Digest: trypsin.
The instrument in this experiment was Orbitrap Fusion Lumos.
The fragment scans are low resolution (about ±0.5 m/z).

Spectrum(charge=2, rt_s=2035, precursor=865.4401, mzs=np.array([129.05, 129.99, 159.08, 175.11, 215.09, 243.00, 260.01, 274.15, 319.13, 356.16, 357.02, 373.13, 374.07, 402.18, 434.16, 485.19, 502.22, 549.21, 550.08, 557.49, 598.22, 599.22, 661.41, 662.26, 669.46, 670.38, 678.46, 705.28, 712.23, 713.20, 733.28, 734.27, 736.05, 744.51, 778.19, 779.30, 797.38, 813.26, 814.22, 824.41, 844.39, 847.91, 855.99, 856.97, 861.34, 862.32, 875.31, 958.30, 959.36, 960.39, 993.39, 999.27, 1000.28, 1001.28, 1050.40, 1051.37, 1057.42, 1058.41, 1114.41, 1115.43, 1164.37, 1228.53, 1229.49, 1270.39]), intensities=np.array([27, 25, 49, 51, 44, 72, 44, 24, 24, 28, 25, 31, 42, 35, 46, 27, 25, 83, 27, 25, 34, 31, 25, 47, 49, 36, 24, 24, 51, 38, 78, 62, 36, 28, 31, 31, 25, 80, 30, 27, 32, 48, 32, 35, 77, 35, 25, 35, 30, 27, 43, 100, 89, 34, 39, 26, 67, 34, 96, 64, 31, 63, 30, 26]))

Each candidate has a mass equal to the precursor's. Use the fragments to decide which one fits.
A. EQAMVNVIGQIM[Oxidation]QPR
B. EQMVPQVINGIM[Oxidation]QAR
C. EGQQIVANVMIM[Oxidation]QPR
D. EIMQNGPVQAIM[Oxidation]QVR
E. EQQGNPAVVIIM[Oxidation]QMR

Choose D, EIMQNGPVQAIM[Oxidation]QVR. For the b and y ions, the match counts are 4 for A, 3 for B, 1 for C, 17 for D and 4 for E.

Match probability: 0.99
Annotation:
y10: 1114.41
y4: 549.21
y6: 733.28
y7: 861.34
b2: 243.00
y9: 1057.42
y10 M+1: 1115.43
y11: 1228.53
y1: 175.11
y5: 662.26
a2: 215.09
b3: 374.07
b10-18: 1050.40
y3: 402.18
y7 M+1: 862.32
b5-18: 598.22
y9 M+1: 1058.41
y11 M+1: 1229.49
b3-18: 356.16
y13(2+): 744.51
y4 M+1: 550.08
b4-17: 485.19
y8: 960.39
b4: 502.22
y2: 274.15